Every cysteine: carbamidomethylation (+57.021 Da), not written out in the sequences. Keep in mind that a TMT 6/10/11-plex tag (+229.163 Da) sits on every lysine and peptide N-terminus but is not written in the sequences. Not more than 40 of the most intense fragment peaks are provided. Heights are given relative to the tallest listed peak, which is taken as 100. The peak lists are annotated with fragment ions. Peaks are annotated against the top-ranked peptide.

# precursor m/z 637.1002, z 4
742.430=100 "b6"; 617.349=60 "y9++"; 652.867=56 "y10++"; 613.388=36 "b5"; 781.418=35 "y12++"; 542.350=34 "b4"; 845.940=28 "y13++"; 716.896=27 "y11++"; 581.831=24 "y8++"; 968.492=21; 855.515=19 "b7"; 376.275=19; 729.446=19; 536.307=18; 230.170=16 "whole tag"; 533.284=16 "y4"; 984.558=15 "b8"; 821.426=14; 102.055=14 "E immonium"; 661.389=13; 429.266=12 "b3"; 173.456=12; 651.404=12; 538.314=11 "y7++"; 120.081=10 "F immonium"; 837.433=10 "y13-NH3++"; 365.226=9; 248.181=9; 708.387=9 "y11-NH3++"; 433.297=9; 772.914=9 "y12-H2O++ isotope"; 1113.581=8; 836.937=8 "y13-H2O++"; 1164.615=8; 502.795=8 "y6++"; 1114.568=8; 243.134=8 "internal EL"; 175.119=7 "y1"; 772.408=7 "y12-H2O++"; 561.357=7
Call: GAALAELEEQAASANKPNFR (prob. 0.99)
Modifications: only the fixed ones
Chemical formula: C105[13C]8H183N29[15N]2O35
Theoretical neutral mass: 2544.3702 Da
Explained intensity: 76%
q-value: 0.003
Protein match: A-kinase anchor protein 4 (AKAP4, Q5JQC9)
Measured neutral mass: 2544.372 Da
Order not shown by the fragments: G1-A3, N15-K16, P17-F19

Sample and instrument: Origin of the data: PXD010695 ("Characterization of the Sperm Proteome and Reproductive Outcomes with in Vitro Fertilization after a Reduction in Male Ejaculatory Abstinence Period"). The sample was obtained from Homo sapiens. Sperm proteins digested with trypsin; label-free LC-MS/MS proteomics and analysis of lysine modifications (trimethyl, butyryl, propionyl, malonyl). Experimental condition: material: sperm from semen; clinical group: normal. Proteolysis: trypsin. Instrument: Orbitrap Fusion; fragmentation: HCD.